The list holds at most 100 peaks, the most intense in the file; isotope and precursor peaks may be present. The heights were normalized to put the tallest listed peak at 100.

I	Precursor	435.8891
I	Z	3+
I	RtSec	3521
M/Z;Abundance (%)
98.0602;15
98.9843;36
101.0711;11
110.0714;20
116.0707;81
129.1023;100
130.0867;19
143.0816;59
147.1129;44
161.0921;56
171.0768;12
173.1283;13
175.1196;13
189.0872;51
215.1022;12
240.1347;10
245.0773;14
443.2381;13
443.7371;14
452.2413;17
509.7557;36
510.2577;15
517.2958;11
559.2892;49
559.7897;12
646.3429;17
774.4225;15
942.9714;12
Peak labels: y1 = 147.1129, y4 = 517.2958, y5 = 646.3429, y6 = 774.4225, y7++ = 452.2413, y8++ = 509.7557, y9++ = 559.2892, b2 = 189.0872, y1-H2O = 129.1023, y1-NH3 = 130.0867, y7-H2O++ = 443.2381, b2-H2O = 171.0768, a2 = 161.0921, int(VD) = 215.1022, int(DE) = 245.0773, immonium Q = 101.0711, y7-H2O++ isotope = 443.7371, y8++ isotope = 510.2577, y9++ isotope = 559.7897
Peptide: STVDEKEELQK
Confidence: secure, 99%
Modifications: none; Cleavages seen: 7 of 10; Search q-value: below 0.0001; From protein: Major sperm protein (vpr-1, O44782); Species: Caenorhabditis elegans; Precursor neutral mass: 1304.645 Da; Order taken from the database: S1-T2, E8-Q10

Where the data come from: The sample is from Caenorhabditis elegans. The protease used was trypsin. The measurements used Q Exactive HF as the mass spectrometer and HCD for fragmentation.